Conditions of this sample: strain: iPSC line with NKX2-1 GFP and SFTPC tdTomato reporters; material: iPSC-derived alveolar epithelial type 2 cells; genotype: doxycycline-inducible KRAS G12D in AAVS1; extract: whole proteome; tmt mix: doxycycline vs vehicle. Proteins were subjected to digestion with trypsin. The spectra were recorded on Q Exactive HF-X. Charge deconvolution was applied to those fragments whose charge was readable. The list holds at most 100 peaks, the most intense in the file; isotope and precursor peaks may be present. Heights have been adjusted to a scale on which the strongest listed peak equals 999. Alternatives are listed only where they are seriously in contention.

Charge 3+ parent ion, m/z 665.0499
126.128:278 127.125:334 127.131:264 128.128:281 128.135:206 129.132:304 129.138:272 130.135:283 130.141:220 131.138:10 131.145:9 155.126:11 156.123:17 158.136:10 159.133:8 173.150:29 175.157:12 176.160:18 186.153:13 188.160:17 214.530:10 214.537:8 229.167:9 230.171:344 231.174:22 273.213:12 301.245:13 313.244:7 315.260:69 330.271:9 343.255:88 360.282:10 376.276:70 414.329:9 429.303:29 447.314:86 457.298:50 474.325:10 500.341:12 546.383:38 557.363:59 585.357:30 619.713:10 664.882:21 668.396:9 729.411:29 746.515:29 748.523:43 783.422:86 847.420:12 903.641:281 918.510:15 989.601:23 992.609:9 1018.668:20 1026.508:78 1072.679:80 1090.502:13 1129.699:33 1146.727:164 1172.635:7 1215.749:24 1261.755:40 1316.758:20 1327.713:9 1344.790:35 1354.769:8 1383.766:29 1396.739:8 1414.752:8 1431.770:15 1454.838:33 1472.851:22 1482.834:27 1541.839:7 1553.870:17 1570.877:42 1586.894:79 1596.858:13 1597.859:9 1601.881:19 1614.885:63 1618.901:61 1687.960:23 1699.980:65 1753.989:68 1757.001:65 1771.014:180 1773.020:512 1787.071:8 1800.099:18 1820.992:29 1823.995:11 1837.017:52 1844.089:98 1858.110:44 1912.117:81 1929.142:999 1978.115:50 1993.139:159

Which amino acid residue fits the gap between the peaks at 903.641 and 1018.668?
The interval measures 115.027 and matches aspartate (D), residue mass 115.027.

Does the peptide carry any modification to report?
Yes, as follows: a TMT 6/10/11-plex tag on the N-terminus, oxidation on M4, a TMT 6/10/11-plex tag on K8 and a TMT 6/10/11-plex tag on K11.

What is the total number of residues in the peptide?
The peptide is 11 residues long.

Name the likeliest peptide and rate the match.
(+229.16)-LNQM(+15.99)DQDK(+229.16)VAK(+229.16)
Confidence in the match: 0.99

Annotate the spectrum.
ion	m/z
whole tag	230.17
reporter	127.13
reporter	129.13
reporter	130.14
y4+	903.64
reporter	128.13
reporter	126.13
reporter	129.14
reporter	127.13
reporter	130.14
reporter	128.14
y6+	1146.73
parent+	1993.14
b1+	343.26
b5-CH4SO+	783.42
y2+	447.31
y10-CH4SO+	1586.89
b7-CH4SO+	1026.51
y1+	376.28
a1+	315.26
a3+	557.36
b2+	457.30
y7+	1261.76
y3+	546.38
y8-CH4SO+	1344.79
y6-NH3+	1129.70
b3+	585.36
a2+	429.30
b8-CH4SO+	1383.77
b9-CH4SO+	1482.83
y9-CH4SO+	1472.85
whole tag isotope	231.17
y5+	1018.67
b10-CH4SO+	1553.87
b7+	1090.50
b5+	847.42
reporter	131.14
reporter	131.15
b4-CH4SO+	668.40